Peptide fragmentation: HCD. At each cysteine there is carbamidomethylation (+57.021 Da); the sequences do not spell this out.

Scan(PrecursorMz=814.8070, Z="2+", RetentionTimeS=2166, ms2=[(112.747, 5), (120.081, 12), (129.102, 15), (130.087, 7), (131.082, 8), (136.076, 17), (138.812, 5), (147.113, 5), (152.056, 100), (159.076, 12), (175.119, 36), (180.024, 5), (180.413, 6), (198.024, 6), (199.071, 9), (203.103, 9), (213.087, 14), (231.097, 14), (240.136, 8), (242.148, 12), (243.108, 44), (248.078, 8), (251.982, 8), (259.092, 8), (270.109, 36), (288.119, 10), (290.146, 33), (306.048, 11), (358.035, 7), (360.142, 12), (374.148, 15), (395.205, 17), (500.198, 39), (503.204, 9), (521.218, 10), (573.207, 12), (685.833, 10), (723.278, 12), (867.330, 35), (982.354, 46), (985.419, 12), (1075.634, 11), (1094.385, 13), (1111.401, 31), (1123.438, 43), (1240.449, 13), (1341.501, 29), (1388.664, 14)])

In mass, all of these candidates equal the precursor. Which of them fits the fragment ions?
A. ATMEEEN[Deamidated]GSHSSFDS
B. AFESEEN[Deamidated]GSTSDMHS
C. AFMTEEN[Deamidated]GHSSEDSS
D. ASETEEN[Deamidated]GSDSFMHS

Chosen: D (ASETEEN[Deamidated]GSDSFMHS).

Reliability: 0.99
Labelled peaks:
120.081: imm F
131.082: a2
159.076: b2
203.103: internal ET-CO
213.087: internal ET-H2O
231.097: internal ET
243.108: y2
259.092: internal EE
270.109: b3-H2O
288.119: b3
360.142: internal ETE
374.148: y3
500.198: b5-H2O
503.204: y4-H2O
521.218: y4
723.278: y6
867.330: y8
982.354: y9
1094.385: y10-NH3
1111.401: y10
1240.449: y11
1341.501: y12